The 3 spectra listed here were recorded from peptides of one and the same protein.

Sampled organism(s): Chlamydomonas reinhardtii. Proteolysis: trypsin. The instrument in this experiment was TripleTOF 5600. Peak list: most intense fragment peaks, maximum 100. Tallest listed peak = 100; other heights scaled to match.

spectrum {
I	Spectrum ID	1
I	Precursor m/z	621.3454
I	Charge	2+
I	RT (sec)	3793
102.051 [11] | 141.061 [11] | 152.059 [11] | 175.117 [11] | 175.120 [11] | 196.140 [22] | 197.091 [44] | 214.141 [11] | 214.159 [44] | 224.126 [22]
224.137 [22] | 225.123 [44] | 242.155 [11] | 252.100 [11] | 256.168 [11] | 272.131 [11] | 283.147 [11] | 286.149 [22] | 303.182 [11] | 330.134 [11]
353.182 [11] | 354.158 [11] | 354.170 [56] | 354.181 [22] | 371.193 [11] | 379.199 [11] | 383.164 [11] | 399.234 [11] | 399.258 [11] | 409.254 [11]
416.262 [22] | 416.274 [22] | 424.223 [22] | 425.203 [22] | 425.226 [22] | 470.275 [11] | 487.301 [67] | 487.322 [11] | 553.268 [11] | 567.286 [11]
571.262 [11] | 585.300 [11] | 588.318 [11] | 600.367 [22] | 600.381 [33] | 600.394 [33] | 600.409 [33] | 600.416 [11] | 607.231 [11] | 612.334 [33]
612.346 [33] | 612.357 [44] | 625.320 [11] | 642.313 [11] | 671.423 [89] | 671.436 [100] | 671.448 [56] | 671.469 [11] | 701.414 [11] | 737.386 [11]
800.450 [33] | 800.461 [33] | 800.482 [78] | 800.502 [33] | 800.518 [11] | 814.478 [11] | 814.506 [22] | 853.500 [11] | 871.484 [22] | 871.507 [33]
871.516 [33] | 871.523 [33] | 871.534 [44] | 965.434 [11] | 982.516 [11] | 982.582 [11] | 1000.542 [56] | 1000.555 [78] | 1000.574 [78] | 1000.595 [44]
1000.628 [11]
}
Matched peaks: y1 +R (175.120), y2 +Q (303.182), y3 +L (416.262), y4 +A (487.301), y5 +L (600.381), y6 +A (671.423), y7 +E (800.461), y8 +A (871.507), y9 +E (1000.542), b3 +QLE (371.193), b5 +AE (571.262), b6 +A (642.313), y2-NH3 (286.149), y3-NH3 (399.234), y4-NH3 (470.275), y8-H2O (853.500), y9-H2O (982.516), b2-H2O (224.137), b2-NH3 (225.123), b3-H2O (353.182), b3-NH3 (354.170), b4-H2O (424.223), b4-NH3 (425.203), b5-H2O (553.268), b7-H2O (737.386), a2 (214.159), prec-H2O^2 (612.346), internal ALA (256.168)
Assignment: QLEAEALALQR (confidence 99%)

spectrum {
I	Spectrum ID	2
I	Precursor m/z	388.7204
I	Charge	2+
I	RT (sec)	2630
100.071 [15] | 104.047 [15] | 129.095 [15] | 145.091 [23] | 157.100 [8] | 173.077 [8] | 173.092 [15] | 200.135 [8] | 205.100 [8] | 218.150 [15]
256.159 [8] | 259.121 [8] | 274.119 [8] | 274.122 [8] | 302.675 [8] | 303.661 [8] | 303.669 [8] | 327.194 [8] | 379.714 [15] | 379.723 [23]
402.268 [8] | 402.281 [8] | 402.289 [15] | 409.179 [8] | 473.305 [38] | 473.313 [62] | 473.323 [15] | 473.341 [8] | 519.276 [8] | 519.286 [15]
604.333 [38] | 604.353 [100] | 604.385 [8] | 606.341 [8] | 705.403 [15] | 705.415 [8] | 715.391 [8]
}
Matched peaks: y2 +AK (218.150), y4 +AL (402.268), y5 +A (473.305), y6 +M (604.353), y6^2 (302.675), y7 +T (705.403), b2 +AT (173.092), prec-H2O^2 (379.714), internal MAA (274.122)
Assignment: ATMAALAK (confidence 98%)

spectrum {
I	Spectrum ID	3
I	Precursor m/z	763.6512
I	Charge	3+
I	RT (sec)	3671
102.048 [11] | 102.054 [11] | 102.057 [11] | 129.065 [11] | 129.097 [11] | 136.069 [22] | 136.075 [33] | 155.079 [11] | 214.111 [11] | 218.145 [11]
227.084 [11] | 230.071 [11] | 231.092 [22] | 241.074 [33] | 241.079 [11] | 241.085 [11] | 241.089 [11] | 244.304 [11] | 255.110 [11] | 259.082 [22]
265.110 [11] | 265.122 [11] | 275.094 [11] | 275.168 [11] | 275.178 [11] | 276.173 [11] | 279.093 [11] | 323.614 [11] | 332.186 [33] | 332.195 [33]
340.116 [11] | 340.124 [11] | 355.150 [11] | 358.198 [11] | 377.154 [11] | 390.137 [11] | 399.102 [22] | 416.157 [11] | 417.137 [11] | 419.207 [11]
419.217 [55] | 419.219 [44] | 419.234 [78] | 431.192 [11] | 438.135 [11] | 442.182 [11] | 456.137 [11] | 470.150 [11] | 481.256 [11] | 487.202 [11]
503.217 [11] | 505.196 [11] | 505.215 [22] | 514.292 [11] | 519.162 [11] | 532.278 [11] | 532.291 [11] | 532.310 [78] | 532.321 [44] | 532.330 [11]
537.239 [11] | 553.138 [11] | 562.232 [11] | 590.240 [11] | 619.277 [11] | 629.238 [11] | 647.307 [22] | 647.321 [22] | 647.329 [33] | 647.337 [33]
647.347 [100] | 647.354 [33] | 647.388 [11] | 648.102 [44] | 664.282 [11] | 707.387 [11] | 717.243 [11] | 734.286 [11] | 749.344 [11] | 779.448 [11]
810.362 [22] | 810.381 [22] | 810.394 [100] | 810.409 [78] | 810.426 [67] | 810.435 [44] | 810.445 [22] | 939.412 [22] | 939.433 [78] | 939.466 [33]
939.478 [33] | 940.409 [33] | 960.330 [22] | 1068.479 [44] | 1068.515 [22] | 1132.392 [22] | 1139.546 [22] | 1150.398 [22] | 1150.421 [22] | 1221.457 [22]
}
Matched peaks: y3 +GAK (275.168), y4 +G (332.195), y5 +S (419.219), y6 +L (532.310), y7 +D (647.337), y8 +Y (810.394), y9 +E (939.433), y10 +E (1068.479), b6 (505.196), b7 +G (562.232), b9 +GD (734.286), b13 (1150.398), y6-H2O (514.292), b5-H2O (340.124), b6-H2O (487.202), b11-H2O (960.330), b13-H2O (1132.392), immonium E (102.054), immonium Y (136.075)
Assignment: DGAGGFGGDEDDGAEEYDLSGGAK (confidence 99%)

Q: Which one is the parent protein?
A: Sas10 C-terminal domain-containing protein (CHLRE_09g394399v5, A0A2K3DEF5).

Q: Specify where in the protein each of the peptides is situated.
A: QLEAEALALQR (166-176), ATMAALAK (212-219), DGAGGFGGDEDDGAEEYDLSGGAK (649-672).

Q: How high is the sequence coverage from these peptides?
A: 5% (43 of 792 residues).